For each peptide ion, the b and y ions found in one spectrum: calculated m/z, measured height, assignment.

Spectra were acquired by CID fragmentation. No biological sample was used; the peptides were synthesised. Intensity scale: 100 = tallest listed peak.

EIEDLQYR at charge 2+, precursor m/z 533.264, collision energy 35
175.119 / 9.6 y1
243.134 / 6.2 b2
338.182 / 100.0 y2
372.177 / 2.6 b3
412.201 / 26.0 y6^2
466.241 / 91.9 y3
487.203 / 1.7 b4
579.325 / 25.6 y4
600.288 / 5.3 b5
694.352 / 43.5 y5
728.346 / 5.5 b6
823.394 / 32.4 y6
891.409 / 1.7 b7
936.479 / 1.6 y7

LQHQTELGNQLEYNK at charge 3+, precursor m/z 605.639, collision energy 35
190.108 / 0.2 b3^2
242.150 / 4.0 b2
254.137 / 0.9 b4^2
261.156 / 13.2 y2
277.134 / 4.3 y4^2
369.182 / 12.9 b6^2
379.209 / 4.2 b3
424.219 / 42.3 y3
454.235 / 30.8 b8^2
454.727 / 30.8 y7^2
483.238 / 21.6 y8^2
507.267 / 10.4 b4
511.257 / 22.6 b9^2
539.780 / 13.4 y9^2
553.262 / 61.4 y4
575.286 / 100.0 b10^2
608.315 / 0.8 b5
631.828 / 26.8 b11^2
654.825 / 9.7 y11^2
666.346 / 53.4 y5
696.349 / 36.7 b12^2
737.358 / 26.1 b6
777.881 / 29.0 b13^2
787.384 / 12.2 y13^2
794.404 / 21.4 y6
834.902 / 21.3 b14^2
850.442 / 17.7 b7
851.413 / 13.5 y14^2
907.463 / 12.1 b8
908.447 / 17.6 y7
965.469 / 18.0 y8
1021.506 / 3.7 b9
1078.553 / 4.7 y9
1149.565 / 0.8 b10
1207.595 / 0.3 y10
1262.649 / 0.3 b11

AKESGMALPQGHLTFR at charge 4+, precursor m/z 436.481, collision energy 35
165.095 / 0.1 b3^2
175.119 / 1.0 y1
200.139 / 2.8 b2
212.121 / 0.7 y3^2
225.131 / 0.1 y5^3
237.121 / 0.2 b5^2
244.138 / 0.3 y6^3
286.824 / 0.2 y7^3
302.642 / 3.5 b6^2
319.175 / 23.6 y8^3
322.187 / 0.5 y2
329.182 / 2.2 b3
337.193 / 0.2 y5^2
338.160 / 4.0 b7^2
356.870 / 9.2 y9^3
365.703 / 0.9 y6^2
394.702 / 33.7 b8^2
403.201 / 1.2 b12^3
416.214 / 2.1 b4
423.235 / 0.9 y3
424.229 / 5.7 y11^3
472.247 / 0.4 y13^3
473.235 / 1.6 b5
474.578 / 0.6 b14^3
478.259 / 100.0 y8^2
507.258 / 0.3 b10^2
515.261 / 9.1 y14^3
523.601 / 0.9 b15^3
534.801 / 13.8 y9^2
535.769 / 2.3 b11^2
570.320 / 19.8 y10^2
604.276 / 5.4 b6
604.298 / 5.4 b12^2
635.840 / 0.8 y11^2
664.351 / 0.1 y12^2
673.378 / 0.3 y5
675.313 / 9.9 b7
711.364 / 0.1 b14^2
730.399 / 0.2 y6
772.388 / 0.1 y14^2
788.397 / 3.4 b8
858.458 / 0.1 y7

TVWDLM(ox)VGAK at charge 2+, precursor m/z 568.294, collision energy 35
201.123 / 15.6 b2
218.150 / 1.1 y2
261.141 / 0.1 y5^2
275.171 / 2.2 y3
374.240 / 2.7 y4
375.197 / 0.3 y7^2
387.203 / 3.1 b3
468.236 / 62.9 y8^2
502.230 / 2.1 b4
517.771 / 1.2 y9^2
521.275 / 2.9 y5
615.314 / 1.3 b5
634.359 / 4.0 y6
749.386 / 9.9 y7
762.349 / 1.5 b6
861.417 / 2.1 b7
918.439 / 2.6 b8
935.466 / 100.0 y8
989.476 / 2.2 b9
1034.534 / 0.1 y9

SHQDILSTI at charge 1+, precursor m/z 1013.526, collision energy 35
320.182 / 0.4 y3
353.157 / 4.9 b3
433.266 / 1.1 y4
468.184 / 16.4 b4
546.350 / 1.5 y5
581.268 / 51.1 b5
661.377 / 0.3 y6
694.352 / 100.0 b6
781.384 / 42.0 b7
789.435 / 6.0 y7
882.432 / 62.9 b8
926.494 / 0.9 y8

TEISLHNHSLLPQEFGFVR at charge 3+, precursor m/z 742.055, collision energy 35
211.132 / 0.2 y3^2
231.098 / 3.1 b2
274.187 / 1.1 y2
313.176 / 0.4 y5^2
341.182 / 1.3 b6^2
344.182 / 2.1 b3
398.203 / 1.7 b7^2
421.256 / 2.4 y3
431.214 / 1.2 b4
466.733 / 3.2 b8^2
478.277 / 8.6 y4
490.253 / 84.6 y8^2
510.249 / 14.1 b9^2
544.298 / 11.5 b5
546.795 / 9.6 y9^2
566.791 / 54.5 b10^2
603.338 / 0.8 y10^2
623.333 / 54.2 b11^2
625.346 / 18.9 y5
671.859 / 7.5 b12^2
681.357 / 3.9 b6
715.383 / 15.2 y12^2
754.388 / 16.7 y6
772.404 / 4.6 y13^2
795.400 / 2.4 b7
800.410 / 9.9 b14^2
840.934 / 14.0 y14^2
873.944 / 3.4 b15^2
882.447 / 9.8 y7
897.476 / 7.4 y15^2
902.455 / 6.5 b16^2
932.458 / 8.4 b8
940.992 / 15.3 y16^2
975.989 / 1.9 b17^2
979.500 / 100.0 y8
997.534 / 16.8 y17^2
1019.490 / 2.3 b9
1025.523 / 4.7 b18^2
1062.055 / 1.3 y18^2
1092.584 / 8.6 y9
1132.575 / 8.6 b10
1205.668 / 2.8 y10
1245.659 / 39.5 b11
1292.700 / 1.9 y11
1429.759 / 0.1 y12
1470.770 / 0.2 b13
1543.802 / 0.2 y13
1599.812 / 0.1 b14

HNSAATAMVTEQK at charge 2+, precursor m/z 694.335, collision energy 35
252.109 / 47.3 b2
275.171 / 16.3 y2
339.141 / 7.5 b3
368.189 / 1.9 y6^2
404.214 / 8.3 y3
410.178 / 23.4 b4
442.208 / 3.1 b9^2
481.215 / 21.5 b5
492.732 / 3.7 b10^2
505.262 / 55.2 y4
525.268 / 2.3 y10^2
557.253 / 28.2 b11^2
568.784 / 2.5 y11^2
582.263 / 11.0 b6
604.330 / 31.1 y5
621.283 / 21.4 b12^2
653.300 / 36.6 b7
735.371 / 9.1 y6
784.341 / 21.1 b8
806.408 / 15.6 y7
883.409 / 21.7 b9
907.455 / 25.6 y8
978.492 / 34.2 y9
984.457 / 2.9 b10
1049.530 / 21.5 y10
1113.499 / 19.3 b11
1136.562 / 100.0 y11
1241.558 / 13.2 b12
1250.604 / 34.3 y12

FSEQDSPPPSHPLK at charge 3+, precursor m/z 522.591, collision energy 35
147.113 / 0.2 y1
179.128 / 0.1 y3^2
235.108 / 19.7 b2
247.658 / 0.4 y4^2
260.197 / 0.8 y2
291.174 / 0.4 y5^2
339.700 / 5.6 y6^2
357.250 / 11.1 y3
364.150 / 7.1 b3
492.209 / 10.1 b4
494.309 / 13.5 y4
537.783 / 8.7 y10^2
581.341 / 6.6 y5
601.812 / 14.3 y11^2
605.262 / 6.6 b11^2
607.236 / 23.0 b5
666.333 / 86.2 y12^2
678.393 / 100.0 y6
694.268 / 42.4 b6
709.849 / 91.7 y13^2
710.331 / 91.7 b13^2
775.446 / 82.6 y7
791.321 / 19.8 b7
872.499 / 17.7 y8
888.373 / 1.4 b8
959.531 / 2.9 y9
1072.458 / 0.5 b10
1074.558 / 0.9 y10
1202.616 / 0.1 y11
1209.517 / 0.1 b11

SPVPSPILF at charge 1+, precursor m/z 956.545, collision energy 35
279.170 / 1.1 y2
284.160 / 0.7 b3
381.213 / 1.0 b4
392.254 / 0.1 y3
468.245 / 4.7 b5
489.307 / 23.7 y4
565.298 / 0.4 b6
576.339 / 1.4 y5
673.392 / 100.0 y6
678.382 / 11.9 b7
772.460 / 12.9 y7
791.466 / 33.0 b8
869.513 / 0.9 y8

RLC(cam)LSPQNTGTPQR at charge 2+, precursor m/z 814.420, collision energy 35
270.192 / 3.9 b2
303.178 / 1.0 y2
387.199 / 1.6 y7^2
400.230 / 26.3 y3
428.229 / 0.8 b7^2
430.223 / 12.6 b3
451.228 / 0.9 y8^2
485.250 / 3.7 b8^2
499.754 / 5.2 y9^2
501.278 / 8.1 y4
535.774 / 2.4 b9^2
543.270 / 16.5 y10^2
543.307 / 16.5 b4
558.299 / 19.6 y5
564.285 / 5.3 b10^2
630.339 / 48.0 b5
659.347 / 19.1 y6
663.335 / 1.6 b12^2
727.364 / 10.9 b13^2
727.392 / 10.9 b6
736.370 / 8.5 y13^2
773.390 / 26.9 y7
855.451 / 21.6 b7
901.449 / 5.4 y8
969.493 / 24.2 b8
998.501 / 65.9 y9
1070.541 / 21.3 b9
1085.533 / 44.8 y10
1127.563 / 20.6 b10
1198.617 / 24.2 y11
1228.610 / 100.0 b11
1325.663 / 1.8 b12
1358.648 / 31.2 y12
1453.722 / 40.7 b13
1471.732 / 41.9 y13

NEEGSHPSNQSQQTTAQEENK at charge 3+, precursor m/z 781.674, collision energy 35
244.093 / 9.2 b2
261.156 / 8.0 y2
324.153 / 0.4 y5^2
359.672 / 0.3 y6^2
373.135 / 8.3 b3
390.198 / 10.1 y3
410.196 / 0.6 y7^2
430.157 / 2.3 b4
460.720 / 0.8 y8^2
476.691 / 1.7 b9^2
517.189 / 2.0 b5
519.241 / 25.7 y4
524.749 / 8.9 y9^2
540.721 / 17.0 b10^2
584.237 / 11.0 b11^2
588.778 / 8.6 y10^2
632.294 / 10.9 y11^2
647.299 / 34.5 y5
648.266 / 45.7 b12^2
654.248 / 28.2 b6
696.323 / 11.6 y12^2
712.295 / 64.4 b13^2
718.337 / 55.0 y6
751.301 / 2.9 b7
762.819 / 50.8 b14^2
813.343 / 20.0 b15^2
819.384 / 62.7 y7
838.333 / 5.4 b8
845.387 / 43.9 y15^2
848.862 / 17.6 b16^2
912.891 / 31.6 b17^2
913.917 / 14.5 y16^2
920.432 / 70.3 y8
952.375 / 13.1 b9
957.433 / 6.6 y17^2
977.412 / 29.9 b18^2
985.944 / 47.1 y18^2
1041.933 / 61.2 b19^2
1048.491 / 45.9 y9
1050.465 / 100.0 y19^2
1080.434 / 15.2 b10
1098.955 / 33.3 b20^2
1167.466 / 16.2 b11
1176.549 / 11.0 y10
1263.581 / 6.8 y11
1295.525 / 15.2 b12
1391.640 / 1.2 y12
1423.583 / 2.1 b13
1505.683 / 0.3 y13
1524.631 / 0.4 b14
1625.679 / 0.8 b15
1689.767 / 0.1 y15

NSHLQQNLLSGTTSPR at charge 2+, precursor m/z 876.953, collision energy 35
272.172 / 6.0 y2
339.141 / 9.2 b3
359.204 / 9.7 y3
452.225 / 14.3 b4
460.251 / 7.1 y4
466.264 / 1.8 y9^2
468.238 / 0.4 b8^2
523.285 / 0.8 y10^2
561.299 / 5.4 y5
568.296 / 0.7 b10^2
580.284 / 9.0 b5
587.315 / 0.3 y11^2
618.321 / 25.0 y6
647.331 / 2.6 b12^2
651.344 / 2.3 y12^2
697.855 / 1.5 b13^2
705.353 / 46.8 y7
708.342 / 13.1 b6
741.371 / 2.2 b14^2
776.416 / 100.0 y14^2
789.897 / 2.1 b15^2
818.437 / 26.6 y8
819.932 / 10.6 y15^2
822.385 / 13.0 b7
931.521 / 14.4 y9
935.469 / 15.6 b8
1045.564 / 28.7 y10
1048.553 / 22.1 b9
1135.585 / 8.1 b10
1173.622 / 35.0 y11
1192.607 / 3.6 b11
1293.655 / 3.7 b12
1301.681 / 58.8 y12
1394.702 / 3.8 b13
1414.765 / 24.1 y13
1481.734 / 5.3 b14
1551.824 / 2.0 y14
1578.787 / 1.3 b15

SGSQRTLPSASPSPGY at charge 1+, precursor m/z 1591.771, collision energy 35
516.253 / 19.2 b5
520.240 / 13.3 y5
607.272 / 9.4 y6
617.300 / 19.9 b6
678.309 / 8.4 y7
730.384 / 19.1 b7
765.341 / 1.8 y8
827.437 / 2.4 b8
862.394 / 100.0 y9
914.469 / 13.3 b9
975.478 / 14.0 y10
985.506 / 22.9 b10
1072.538 / 30.7 b11
1076.526 / 3.8 y11
1169.591 / 9.3 b12
1232.627 / 30.7 y12
1256.623 / 37.6 b13
1353.676 / 6.2 b14
1360.686 / 16.9 y13
1410.697 / 63.7 b15
1447.718 / 55.2 y14
1504.739 / 10.3 y15

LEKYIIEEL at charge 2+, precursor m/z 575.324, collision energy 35
243.134 / 62.3 b2
261.145 / 22.4 y2
324.192 / 0.1 b5^2
371.229 / 12.4 b3
390.187 / 32.8 y3
445.255 / 8.6 b7^2
454.260 / 5.0 y7^2
503.271 / 54.8 y4
509.776 / 83.4 b8^2
518.782 / 43.8 y8^2
534.292 / 9.7 b4
616.355 / 7.5 y5
647.376 / 79.4 b5
760.460 / 100.0 b6
779.419 / 21.4 y6
889.503 / 64.1 b7
907.513 / 42.0 y7
1018.546 / 38.3 b8
1036.556 / 7.8 y8